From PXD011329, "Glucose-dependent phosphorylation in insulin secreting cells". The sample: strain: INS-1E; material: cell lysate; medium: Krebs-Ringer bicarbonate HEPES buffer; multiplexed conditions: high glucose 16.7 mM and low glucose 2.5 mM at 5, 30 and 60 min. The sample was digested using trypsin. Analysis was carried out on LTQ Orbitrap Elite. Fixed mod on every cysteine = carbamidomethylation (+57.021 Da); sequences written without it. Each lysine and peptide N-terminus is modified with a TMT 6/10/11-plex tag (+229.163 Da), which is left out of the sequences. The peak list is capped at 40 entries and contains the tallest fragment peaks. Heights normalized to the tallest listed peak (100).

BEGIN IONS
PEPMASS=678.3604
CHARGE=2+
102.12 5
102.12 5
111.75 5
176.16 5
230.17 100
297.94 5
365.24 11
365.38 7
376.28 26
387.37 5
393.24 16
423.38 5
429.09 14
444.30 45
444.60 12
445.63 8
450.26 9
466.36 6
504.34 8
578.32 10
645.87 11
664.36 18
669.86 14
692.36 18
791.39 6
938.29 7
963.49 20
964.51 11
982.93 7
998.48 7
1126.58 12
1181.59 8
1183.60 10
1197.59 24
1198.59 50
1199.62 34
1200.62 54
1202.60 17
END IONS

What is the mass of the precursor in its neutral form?
Using (m/z − 1.00728) × 2, the mass is 1354.706 Da.

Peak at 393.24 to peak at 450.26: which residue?
Taking the difference yields 57.02, in agreement with glycine (G), residue mass 57.02.

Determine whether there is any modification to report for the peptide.
No, none.

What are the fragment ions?
376.28: y1 +K
504.34: y2 +Q
664.36: y3 +C
963.49: y6 +GQN
393.24: b1 +Y
450.26: b2 +G
578.32: b3 +Q
692.36: b4 +N
365.24: a1
669.86: precursor-NH3^2
230.17: tag ion

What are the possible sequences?
YGQNCQK
Posterior probability: 0.99
Not ruled out: -